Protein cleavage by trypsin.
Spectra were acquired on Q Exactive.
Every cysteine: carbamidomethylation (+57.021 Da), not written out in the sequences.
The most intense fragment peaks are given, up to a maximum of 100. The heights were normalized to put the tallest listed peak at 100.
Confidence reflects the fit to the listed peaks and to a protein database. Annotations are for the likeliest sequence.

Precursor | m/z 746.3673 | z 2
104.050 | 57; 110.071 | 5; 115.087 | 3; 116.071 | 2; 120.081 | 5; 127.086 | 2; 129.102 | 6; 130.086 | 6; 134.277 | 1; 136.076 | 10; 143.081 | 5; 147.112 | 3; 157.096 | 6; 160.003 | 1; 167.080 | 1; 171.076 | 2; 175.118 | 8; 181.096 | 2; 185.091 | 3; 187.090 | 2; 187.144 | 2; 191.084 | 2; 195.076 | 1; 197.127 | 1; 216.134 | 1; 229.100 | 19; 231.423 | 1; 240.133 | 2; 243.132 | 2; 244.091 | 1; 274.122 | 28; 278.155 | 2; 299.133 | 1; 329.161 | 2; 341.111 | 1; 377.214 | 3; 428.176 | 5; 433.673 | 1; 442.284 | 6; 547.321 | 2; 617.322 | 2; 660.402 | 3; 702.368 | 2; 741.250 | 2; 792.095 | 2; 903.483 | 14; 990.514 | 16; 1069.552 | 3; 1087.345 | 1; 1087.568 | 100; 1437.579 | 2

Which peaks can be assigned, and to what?
y(1) +R at 175.12, y(3) +TT at 377.21, y(5) +GI at 547.32, y(6) +L at 660.40, y(9) +GGE at 903.48, y(10) +S at 990.51, y(11) +P at 1087.57, b(2) +AA at 143.08, b(3) +M at 274.12, y(11)-H2O at 1069.55, a(2) at 115.09, internal PS-CO at 157.10, internal PS-H2O at 167.08, internal PS at 185.09, internal MP at 229.10, internal EL at 243.13, internal GGE at 244.09, internal PSGG at 299.13, internal PSGGE at 428.18, Imm-M at 104.05

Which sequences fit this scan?
AAMMPSGGELGITTR
Confidence: very strong

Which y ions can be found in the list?
y1, y3, y5, y6, y9, y10 and y11.